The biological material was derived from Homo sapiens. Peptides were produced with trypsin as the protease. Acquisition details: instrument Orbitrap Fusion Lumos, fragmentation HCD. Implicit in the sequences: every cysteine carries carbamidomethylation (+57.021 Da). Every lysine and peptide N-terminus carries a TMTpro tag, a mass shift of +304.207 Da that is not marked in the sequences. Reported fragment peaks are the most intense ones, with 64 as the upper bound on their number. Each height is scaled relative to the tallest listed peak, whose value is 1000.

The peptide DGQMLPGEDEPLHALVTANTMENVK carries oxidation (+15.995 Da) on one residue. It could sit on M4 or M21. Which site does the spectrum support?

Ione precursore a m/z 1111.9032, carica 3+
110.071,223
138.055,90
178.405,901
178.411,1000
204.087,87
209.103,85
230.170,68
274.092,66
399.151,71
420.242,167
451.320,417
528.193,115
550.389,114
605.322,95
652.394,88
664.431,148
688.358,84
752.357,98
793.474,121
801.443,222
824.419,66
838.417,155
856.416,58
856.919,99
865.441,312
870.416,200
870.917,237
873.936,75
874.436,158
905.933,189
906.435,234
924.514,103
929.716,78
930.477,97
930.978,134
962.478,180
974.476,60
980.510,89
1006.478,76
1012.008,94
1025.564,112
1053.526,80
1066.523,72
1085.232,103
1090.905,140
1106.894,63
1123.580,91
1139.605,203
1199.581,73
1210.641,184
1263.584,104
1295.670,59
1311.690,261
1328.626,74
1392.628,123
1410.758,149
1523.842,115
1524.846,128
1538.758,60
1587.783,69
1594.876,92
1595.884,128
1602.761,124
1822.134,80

M4 is the site: DGQM[Oxidation]LPGEDEPLHALVTANTMENVK. b5 at 865.441, y7 at 1139.605 and y9 at 1311.690 can be explained by M4 but not by M21.

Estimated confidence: confident
Fragment assignments: 110.071: imm(H); 209.103: internal HA; 399.151: internal PGED; 420.242: b1; 451.320: y1; 528.193: internal PGEDE; 550.389: y2; 605.322: b3; 664.431: y3; 688.358: b4-CH4SO; 752.357: b4; 793.474: y4; 801.443: b5-CH4SO; 865.441: b5; 870.416: b13++; 870.917: b13++ M+1; 905.933: b14++; 906.435: b14++ M+1; 924.514: y5; 1012.008: b16++; 1025.564: y6; 1053.526: b17-H2O++; 1139.605: y7; 1199.581: b9-CH4SO; 1210.641: y8; 1263.584: b9; 1311.690: y9; 1328.626: b10-CH4SO; 1392.628: b10; 1410.758: y10; 1523.842: y11; 1524.846: y11 M+1; 1538.758: b12-CH4SO; 1594.876: y12; 1595.884: y12 M+1; 1602.761: b12